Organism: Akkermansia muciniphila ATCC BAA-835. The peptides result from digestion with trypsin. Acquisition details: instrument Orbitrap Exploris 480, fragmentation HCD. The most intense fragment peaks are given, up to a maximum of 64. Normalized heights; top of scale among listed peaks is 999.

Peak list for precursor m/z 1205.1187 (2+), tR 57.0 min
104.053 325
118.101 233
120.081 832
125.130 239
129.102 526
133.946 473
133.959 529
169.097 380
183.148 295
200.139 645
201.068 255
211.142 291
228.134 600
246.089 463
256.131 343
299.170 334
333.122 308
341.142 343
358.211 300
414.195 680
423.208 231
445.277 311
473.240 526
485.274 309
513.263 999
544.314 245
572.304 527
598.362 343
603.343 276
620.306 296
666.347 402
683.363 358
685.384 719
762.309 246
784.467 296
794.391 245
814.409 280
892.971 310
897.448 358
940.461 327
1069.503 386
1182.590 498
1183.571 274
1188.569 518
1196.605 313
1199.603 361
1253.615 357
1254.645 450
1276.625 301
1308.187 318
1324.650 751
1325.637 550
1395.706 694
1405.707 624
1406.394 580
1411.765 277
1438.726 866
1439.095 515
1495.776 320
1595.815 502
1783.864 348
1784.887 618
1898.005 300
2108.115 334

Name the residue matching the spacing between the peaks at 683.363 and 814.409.
gap=131.046; residue=methionine (M); residue mass=131.040

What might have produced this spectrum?
NIADVLGMTVAAALECFSAEKGAK
Probability correct: 0.99
Runners-up: none

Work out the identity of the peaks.
104.05  imm. M
120.08  imm. F
129.10  y1-H2O
200.14  a2
228.13  b2
299.17  b3
414.20  b4
513.26  b5
603.34  y6
666.35  b7-NH3
683.36  b7
814.41  b8
897.45  b9-H2O
940.46  y9
1069.50  y10
1182.59  y11
1196.61  precursor-NH3^2
1253.62  y12
1324.65  y13
1395.71  y14
1595.82  y16
1783.86  y18

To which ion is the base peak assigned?
m/z 513.263 represents b5, namely the first 5 residues (NIADV), charge 1+.

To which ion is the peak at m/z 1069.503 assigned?
Peak m/z 1069.503 -> y10: the last 10 residues (ECFSAEKGAK), charge 1+.

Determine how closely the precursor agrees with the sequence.
Computed m/z 1205.1113, giving +6.2 ppm error.

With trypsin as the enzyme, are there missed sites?
Yes, 1; the enzyme did not cut after K21.